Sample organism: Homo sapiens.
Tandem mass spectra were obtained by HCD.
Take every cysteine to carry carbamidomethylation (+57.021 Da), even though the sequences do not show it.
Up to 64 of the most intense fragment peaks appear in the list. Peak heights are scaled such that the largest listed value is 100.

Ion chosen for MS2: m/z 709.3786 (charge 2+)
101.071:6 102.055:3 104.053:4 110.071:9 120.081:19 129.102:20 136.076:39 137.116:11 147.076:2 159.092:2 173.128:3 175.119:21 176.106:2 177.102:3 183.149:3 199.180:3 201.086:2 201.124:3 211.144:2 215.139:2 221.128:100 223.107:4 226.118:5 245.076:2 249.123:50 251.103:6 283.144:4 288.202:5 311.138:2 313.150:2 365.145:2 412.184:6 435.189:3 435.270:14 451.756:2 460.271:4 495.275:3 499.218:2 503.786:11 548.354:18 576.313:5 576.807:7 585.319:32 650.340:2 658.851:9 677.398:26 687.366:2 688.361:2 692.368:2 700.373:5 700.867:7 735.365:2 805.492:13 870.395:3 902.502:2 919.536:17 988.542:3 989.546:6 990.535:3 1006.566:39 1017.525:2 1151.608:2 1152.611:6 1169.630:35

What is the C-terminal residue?
R, arginine.

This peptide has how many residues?
Peptide length = 11 residues.

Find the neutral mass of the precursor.
1416.743 Da, found by subtracting 1.00728 from the m/z and multiplying the difference by 2.

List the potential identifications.
1) TFYSNKEIFLR [99%]

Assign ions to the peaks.
imm E: 102.055
imm F: 120.081
imm Y: 136.076
y1: 175.119
a2: 221.128
int YS-CO: 223.107
b2: 249.123
int YS: 251.103
int FY-CO: 283.144
y2: 288.202
int FY: 311.138
int YSN: 365.145
b3: 412.184
y3: 435.270
y7-NH3++: 451.756
y7++: 460.271
y8-NH3++: 495.275
b4: 499.218
y8++: 503.786
y4: 548.354
y9-H2O++: 576.313
y9-NH3++: 576.807
y9++: 585.319
y10-NH3++: 650.340
y10++: 658.851
y5: 677.398
precursor-H2O++: 700.373
precursor-NH3++: 700.867
y6: 805.492
b7: 870.395
y7-NH3: 902.502
y7: 919.536
y8-NH3: 989.546
y8: 1006.566
y9-H2O: 1151.608
y9-NH3: 1152.611
y9: 1169.630

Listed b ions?
b2, b3, b4 and b7.

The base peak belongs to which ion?
m/z 221.128 represents a2, namely the first 2 residues (TF), charge 1+, minus CO.

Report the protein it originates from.
Heat shock protein HSP 90-alpha A2 (HSP90AA2P, Q14568), residues 36 to 46; the same sequence is also encoded elsewhere (other genes: 2).